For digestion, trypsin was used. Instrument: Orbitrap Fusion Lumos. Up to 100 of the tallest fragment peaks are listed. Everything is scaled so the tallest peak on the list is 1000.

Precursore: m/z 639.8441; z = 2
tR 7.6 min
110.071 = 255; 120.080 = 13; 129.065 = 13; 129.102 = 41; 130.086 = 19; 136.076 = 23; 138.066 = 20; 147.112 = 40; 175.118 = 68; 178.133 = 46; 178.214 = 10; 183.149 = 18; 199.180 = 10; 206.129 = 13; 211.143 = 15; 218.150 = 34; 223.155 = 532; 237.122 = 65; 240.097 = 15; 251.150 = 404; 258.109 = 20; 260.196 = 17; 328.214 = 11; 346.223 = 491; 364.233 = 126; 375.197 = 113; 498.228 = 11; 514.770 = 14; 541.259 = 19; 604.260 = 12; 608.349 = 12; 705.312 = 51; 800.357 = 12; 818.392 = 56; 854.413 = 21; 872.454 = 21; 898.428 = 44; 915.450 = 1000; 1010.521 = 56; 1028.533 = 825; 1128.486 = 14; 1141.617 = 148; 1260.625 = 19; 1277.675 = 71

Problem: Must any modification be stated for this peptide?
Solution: No, none to report.

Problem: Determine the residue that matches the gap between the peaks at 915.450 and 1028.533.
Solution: The separation is 113.083, consistent with leucine or isoleucine (L/I) at residue mass 113.084.

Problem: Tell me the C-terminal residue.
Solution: R = arginine.

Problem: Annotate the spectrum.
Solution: y(1) at 175.118; y(3) at 375.197; y(6) at 705.312; y(7) at 818.392; y(8) at 915.450; y(9) at 1028.533; y(9)++ at 514.770; y(10) at 1141.617; b(2) at 251.150; b(3) at 364.233; y(8)-NH3 at 898.428; y(9)-H2O at 1010.521; b(3)-H2O at 346.223; a(2) at 223.155; LP-CO internal at 183.149; LP internal at 211.143; PLTND internal at 541.259; imm(H) at 110.071

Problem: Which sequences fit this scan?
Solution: HILPLTNDAER
Confidence: 0.99

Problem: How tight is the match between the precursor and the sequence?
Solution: A theoretical m/z of 639.8437 puts the error at +0.7 ppm.

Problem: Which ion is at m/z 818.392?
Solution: m/z 818.392 is identified as y(7), representing the last 7 residues (LTNDAER), charge 1+.

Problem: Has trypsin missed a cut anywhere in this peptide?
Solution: Missed sites: 0.